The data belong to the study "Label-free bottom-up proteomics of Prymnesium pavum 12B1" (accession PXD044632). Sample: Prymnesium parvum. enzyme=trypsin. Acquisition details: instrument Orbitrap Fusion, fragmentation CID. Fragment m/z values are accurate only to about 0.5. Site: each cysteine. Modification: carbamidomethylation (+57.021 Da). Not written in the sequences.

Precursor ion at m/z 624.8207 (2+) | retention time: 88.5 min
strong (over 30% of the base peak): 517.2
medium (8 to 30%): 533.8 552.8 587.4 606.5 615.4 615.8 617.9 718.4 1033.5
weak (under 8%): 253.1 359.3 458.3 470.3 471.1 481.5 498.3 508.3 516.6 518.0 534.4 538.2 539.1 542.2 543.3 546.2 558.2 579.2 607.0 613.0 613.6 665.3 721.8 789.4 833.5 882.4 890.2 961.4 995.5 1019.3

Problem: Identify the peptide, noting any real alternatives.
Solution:
#1 SGAPFAMEVALR, confident, 99%

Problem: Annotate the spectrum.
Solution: y3 at 359.3 | y4 at 458.3 | y5 at 587.4 | y6 at 718.4 | y7 at 789.4 | y9 at 1033.5 | y9 2+ at 517.2 | y10 2+ at 552.8 | b10 at 961.4 | precursor-H2O 2+ at 615.8

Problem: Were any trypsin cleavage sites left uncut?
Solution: Zero missed sites.

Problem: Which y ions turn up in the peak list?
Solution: y3, y4, y5, y6, y7, y9 and y10.